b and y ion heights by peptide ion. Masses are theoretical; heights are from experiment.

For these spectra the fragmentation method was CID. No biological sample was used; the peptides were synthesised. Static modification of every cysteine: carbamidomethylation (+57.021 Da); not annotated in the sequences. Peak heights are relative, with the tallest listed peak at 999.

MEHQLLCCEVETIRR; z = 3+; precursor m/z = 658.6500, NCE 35
pic 199.5783 / 7 [b3²⁺]
pic 261.0904 / 25 [b2]
pic 273.1795 / 29 [y4²⁺]
pic 320.1496 / 4 [b5²⁺]
pic 331.2201 / 6 [y2]
pic 337.7008 / 11 [y5²⁺]
pic 376.6916 / 2 [b6²⁺]
pic 387.2350 / 72 [y6²⁺]
pic 398.1493 / 117 [b3]
pic 444.3041 / 12 [y3]
pic 451.7563 / 8 [y7²⁺]
pic 526.2078 / 115 [b4]
pic 531.7717 / 36 [y8²⁺]
pic 545.3518 / 59 [y4]
pic 611.7870 / 244 [y9²⁺]
pic 639.2919 / 103 [b5]
pic 668.3290 / 209 [y10²⁺]
pic 674.3944 / 14 [y5]
pic 715.2991 / 17 [b11²⁺]
pic 724.8710 / 729 [y11²⁺]
pic 752.3760 / 56 [b6]
pic 773.4628 / 16 [y6]
pic 788.9003 / 999 [y12²⁺]
pic 822.3649 / 2 [b13²⁺]
pic 857.4298 / 583 [y13²⁺]
pic 900.4155 / 71 [b14²⁺]
pic 902.5054 / 9 [y7]
pic 912.4066 / 17 [b7]
pic 921.9511 / 133 [y14²⁺]
pic 1062.5360 / 2 [y8]
pic 1072.4373 / 8 [b8]
pic 1201.4799 / 6 [b9]
pic 1222.5667 / 1 [y9]
pic 1300.5482 / 3 [b10]
pic 1429.5908 / 4 [b11]
pic 1448.7349 / 1 [y11]

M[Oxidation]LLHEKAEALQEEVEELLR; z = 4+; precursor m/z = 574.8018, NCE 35
pic 175.1190 / 107 [y1]
pic 201.1472 / 142 [y3²⁺]
pic 256.1385 / 26 [b4²⁺]
pic 256.8073 / 20 [b6³⁺]
pic 261.1267 / 90 [b2]
pic 265.6685 / 23 [y4²⁺]
pic 280.4863 / 22 [b7³⁺]
pic 288.2030 / 170 [y2]
pic 323.5005 / 24 [b8³⁺]
pic 330.1898 / 134 [y5²⁺]
pic 347.1795 / 89 [b9³⁺]
pic 374.2108 / 103 [b3]
pic 379.7240 / 146 [y6²⁺]
pic 401.2871 / 219 [y3]
pic 420.2258 / 36 [b7²⁺]
pic 427.5604 / 91 [b11³⁺]
pic 444.2453 / 190 [y7²⁺]
pic 470.5746 / 102 [b12³⁺]
pic 484.7471 / 146 [b8²⁺]
pic 508.7666 / 72 [y8²⁺]
pic 511.2697 / 215 [b4]
pic 513.5888 / 406 [b13³⁺]
pic 520.2657 / 137 [b9²⁺]
pic 530.3297 / 604 [y4]
pic 546.6116 / 762 [b14³⁺]
pic 576.8077 / 18 [b10²⁺]
pic 589.6259 / 191 [b15³⁺]
pic 595.9791 / 65 [y15³⁺]
pic 629.3379 / 73 [y10²⁺]
pic 632.6400 / 157 [b16³⁺]
pic 640.8370 / 225 [b11²⁺]
pic 641.6655 / 192 [y16³⁺]
pic 659.3723 / 481 [y5]
pic 670.3347 / 257 [b17³⁺]
pic 679.3601 / 212 [y17³⁺]
pic 705.3583 / 374 [b12²⁺]
pic 729.3777 / 96 [y12²⁺]
pic 758.4407 / 158 [y6]
pic 768.4073 / 162 [b6]
pic 769.8796 / 999 [b13²⁺]
pic 819.4138 / 414 [b14²⁺]
pic 839.4444 / 70 [b7]
pic 883.9351 / 141 [b15²⁺]
pic 887.4833 / 62 [y7]
pic 893.4651 / 37 [y15²⁺]
pic 948.4564 / 172 [b16²⁺]
pic 968.4870 / 18 [b8]
pic 1004.9984 / 63 [b17²⁺]
pic 1016.5259 / 37 [y8]
pic 1018.5366 / 21 [y17²⁺]
pic 1039.5240 / 1 [b9]
pic 1061.5404 / 20 [b18²⁺]
pic 1152.6082 / 2 [b10]
pic 1280.6667 / 2 [b11]

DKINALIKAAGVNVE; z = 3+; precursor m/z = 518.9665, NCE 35
pic 148.0604 / 14 [y1]
pic 179.1103 / 1 [b3²⁺]
pic 236.1317 / 1 [b4²⁺]
pic 244.1292 / 4 [b2]
pic 247.1288 / 35 [y2]
pic 271.6503 / 10 [b5²⁺]
pic 328.1923 / 10 [b6²⁺]
pic 357.2133 / 2 [b3]
pic 361.1718 / 69 [y3]
pic 384.7343 / 13 [b7²⁺]
pic 394.2191 / 2 [y8²⁺]
pic 450.7611 / 3 [y9²⁺]
pic 484.3004 / 12 [b9²⁺]
pic 507.3031 / 12 [y10²⁺]
pic 517.2617 / 1 [y5]
pic 519.8190 / 1 [b10²⁺]
pic 542.2933 / 16 [b5]
pic 548.3297 / 1 [b11²⁺]
pic 588.2988 / 4 [y6]
pic 654.8853 / 410 [b13²⁺]
pic 655.3774 / 380 [b6]
pic 659.3359 / 10 [y7]
pic 704.4196 / 999 [b14²⁺]
pic 768.4614 / 76 [b7]
pic 787.4308 / 7 [y8]
pic 896.5564 / 1 [b8]
pic 900.5149 / 3 [y9]
pic 967.5935 / 1 [b9]
pic 1038.6306 / 1 [b10]
pic 1095.6521 / 1 [b11]
pic 1194.7205 / 1 [b12]

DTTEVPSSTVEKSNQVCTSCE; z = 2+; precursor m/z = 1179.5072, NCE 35
pic 395.1231 / 60 [y3]
pic 447.1722 / 75 [b4]
pic 496.1708 / 80 [y4]
pic 546.2406 / 137 [b5]
pic 643.2933 / 11 [b6]
pic 656.2014 / 453 [y5]
pic 671.2741 / 6 [y11²⁺]
pic 681.3252 / 4 [b13²⁺]
pic 730.3254 / 29 [b7]
pic 738.3466 / 8 [b14²⁺]
pic 755.2698 / 189 [y6]
pic 771.3322 / 7 [y13²⁺]
pic 802.3759 / 8 [b15²⁺]
pic 817.3574 / 29 [b8]
pic 858.3642 / 5 [y15²⁺]
pic 883.3284 / 62 [y7]
pic 906.8906 / 999 [y16²⁺]
pic 918.4051 / 53 [b9]
pic 931.9255 / 39 [b17²⁺]
pic 956.4247 / 277 [y17²⁺]
pic 982.4493 / 43 [b18²⁺]
pic 997.3713 / 86 [y8]
pic 1017.4735 / 85 [b10]
pic 1020.9460 / 20 [y18²⁺]
pic 1025.9653 / 77 [b19²⁺]
pic 1071.4698 / 83 [y19²⁺]
pic 1084.4034 / 115 [y9]
pic 1105.9806 / 203 [b20²⁺]
pic 1121.9938 / 224 [y20²⁺]
pic 1146.5161 / 121 [b11]
pic 1212.4983 / 233 [y10]
pic 1274.6111 / 35 [b12]
pic 1341.5409 / 216 [y11]
pic 1361.6431 / 84 [b13]
pic 1440.6094 / 81 [y12]
pic 1475.6860 / 114 [b14]
pic 1541.6570 / 92 [y13]
pic 1603.7446 / 253 [b15]
pic 1628.6891 / 56 [y14]
pic 1702.8130 / 648 [b16]
pic 1715.7211 / 39 [y15]
pic 1812.7738 / 859 [y16]
pic 1862.8436 / 145 [b17]
pic 1911.8423 / 25 [y17]
pic 1963.8914 / 61 [b18]

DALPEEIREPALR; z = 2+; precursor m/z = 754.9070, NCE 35
pic 288.2030 / 5 [y2]
pic 300.1554 / 3 [b3]
pic 359.2401 / 2 [y3]
pic 371.2219 / 5 [y6²⁺]
pic 397.2082 / 2 [b4]
pic 427.7640 / 95 [y7²⁺]
pic 456.2929 / 211 [y4]
pic 462.7429 / 1 [b8²⁺]
pic 492.2853 / 57 [y8²⁺]
pic 526.2507 / 2 [b5]
pic 527.2642 / 2 [b9²⁺]
pic 575.7906 / 16 [b10²⁺]
pic 585.3355 / 37 [y5]
pic 605.3329 / 92 [y10²⁺]
pic 611.3091 / 2 [b11²⁺]
pic 655.2933 / 6 [b6]
pic 661.8750 / 41 [y11²⁺]
pic 667.8512 / 3 [b12²⁺]
pic 697.3936 / 999 [y12²⁺]
pic 741.4366 / 4 [y6]
pic 768.3774 / 3 [b7]
pic 854.5207 / 14 [y7]
pic 924.4785 / 29 [b8]
pic 983.5632 / 3 [y8]
pic 1053.5211 / 140 [b9]
pic 1112.6058 / 2 [y9]
pic 1150.5739 / 13 [b10]
pic 1209.6586 / 10 [y10]
pic 1221.6110 / 10 [b11]
pic 1334.6951 / 53 [b12]

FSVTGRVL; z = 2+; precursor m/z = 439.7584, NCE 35
pic 132.1019 / 16 [y1]
pic 231.1703 / 39 [y2]
pic 235.1077 / 396 [b2]
pic 273.1739 / 3 [y5²⁺]
pic 322.7081 / 197 [y6²⁺]
pic 324.6768 / 6 [b6²⁺]
pic 334.1761 / 79 [b3]
pic 366.2242 / 13 [y7²⁺]
pic 374.2110 / 146 [b7²⁺]
pic 387.2714 / 32 [y3]
pic 435.2238 / 6 [b4]
pic 444.2929 / 196 [y4]
pic 492.2453 / 5 [b5]
pic 545.3406 / 999 [y5]
pic 644.4090 / 828 [y6]
pic 648.3464 / 48 [b6]
pic 731.4410 / 98 [y7]
pic 747.4148 / 94 [b7]